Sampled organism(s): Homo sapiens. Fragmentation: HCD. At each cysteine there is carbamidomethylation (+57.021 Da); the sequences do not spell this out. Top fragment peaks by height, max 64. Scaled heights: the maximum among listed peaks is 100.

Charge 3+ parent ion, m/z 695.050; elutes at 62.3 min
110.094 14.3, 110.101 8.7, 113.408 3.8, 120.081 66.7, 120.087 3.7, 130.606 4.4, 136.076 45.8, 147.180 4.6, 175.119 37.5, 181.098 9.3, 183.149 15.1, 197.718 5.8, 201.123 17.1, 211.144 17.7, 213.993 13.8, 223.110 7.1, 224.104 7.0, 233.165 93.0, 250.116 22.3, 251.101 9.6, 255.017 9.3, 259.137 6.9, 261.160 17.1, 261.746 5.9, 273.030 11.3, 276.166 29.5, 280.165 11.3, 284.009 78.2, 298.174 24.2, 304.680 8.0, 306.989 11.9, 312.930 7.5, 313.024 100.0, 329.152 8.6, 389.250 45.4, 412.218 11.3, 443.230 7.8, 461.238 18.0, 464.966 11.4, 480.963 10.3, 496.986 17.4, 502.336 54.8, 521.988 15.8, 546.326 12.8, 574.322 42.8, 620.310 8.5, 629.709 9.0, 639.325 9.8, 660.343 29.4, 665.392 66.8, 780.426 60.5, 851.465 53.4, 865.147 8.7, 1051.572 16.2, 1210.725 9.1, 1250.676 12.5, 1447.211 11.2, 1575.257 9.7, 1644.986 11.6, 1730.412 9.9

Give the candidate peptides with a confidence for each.
FIPLSYLPTSLADYILTR [fairly confident, 90%]

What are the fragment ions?
* 120.081 = Imm-F
* 136.076 = Imm-Y
* 175.119 = y1
* 183.149 = int IP-CO
* 201.123 = int LS
* 211.144 = int IP
* 233.165 = a2
* 251.101 = int SY
* 259.137 = y2-NH3
* 261.160 = b2
* 276.166 = y2
* 280.165 = int PLS-H2O
* 298.174 = int PLS
* 389.250 = y3
* 461.238 = int PLSY
* 502.336 = y4
* 574.322 = int PLSYL
* 665.392 = y5
* 780.426 = y6
* 851.465 = y7
* 1051.572 = y9